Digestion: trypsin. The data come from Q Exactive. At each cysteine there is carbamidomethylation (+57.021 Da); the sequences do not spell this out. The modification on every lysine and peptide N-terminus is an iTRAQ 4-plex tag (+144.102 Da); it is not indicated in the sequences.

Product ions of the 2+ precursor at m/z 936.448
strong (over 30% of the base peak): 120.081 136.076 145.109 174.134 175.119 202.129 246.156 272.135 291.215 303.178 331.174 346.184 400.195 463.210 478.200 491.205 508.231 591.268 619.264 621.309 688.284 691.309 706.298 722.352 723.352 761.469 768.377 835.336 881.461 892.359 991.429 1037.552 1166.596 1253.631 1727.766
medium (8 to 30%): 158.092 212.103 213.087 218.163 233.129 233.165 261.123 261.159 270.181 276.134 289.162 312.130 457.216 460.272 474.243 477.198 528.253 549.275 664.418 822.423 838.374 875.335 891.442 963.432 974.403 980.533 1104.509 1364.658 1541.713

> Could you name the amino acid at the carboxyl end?
R, arginine.

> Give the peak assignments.
y1: 175.119
y2: 289.162
y3: 346.184
y4: 474.243
y5: 621.309
y6: 768.377
y7: 881.461
y8: 980.533
y9: 1037.552
y10: 1166.596
y11: 1253.631
y13: 1541.713
b1: 202.129
b2: 331.174
b3: 491.205
b4: 619.264
b5: 706.298
b6: 835.336
b7: 892.359
b8: 991.429
b9: 1104.509
y1-NH3: 158.092
y2-NH3: 272.135
y4-NH3: 457.216
y12-NH3: 1364.658
b5-H2O: 688.284
b7-NH3: 875.335
b8-NH3: 974.403
a1: 174.134
a2: 303.178
a3: 463.210
a4: 591.268
a8: 963.432
internal LF-CO: 233.165
internal LF: 261.159
internal GVL: 270.181
internal FQ: 276.134
F immonium: 120.081
tag ion: 145.109

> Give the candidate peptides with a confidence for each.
{"GECQSEGVLFFQGNR": 0.99}

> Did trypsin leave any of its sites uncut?
Count: 0.

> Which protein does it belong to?
Hemopexin (Hpx, Q91X72), residues 151 to 165; it is shared, with other genes numbering 1.

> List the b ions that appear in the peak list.
b1, b2, b3, b4, b5, b6, b7, b8 and b9.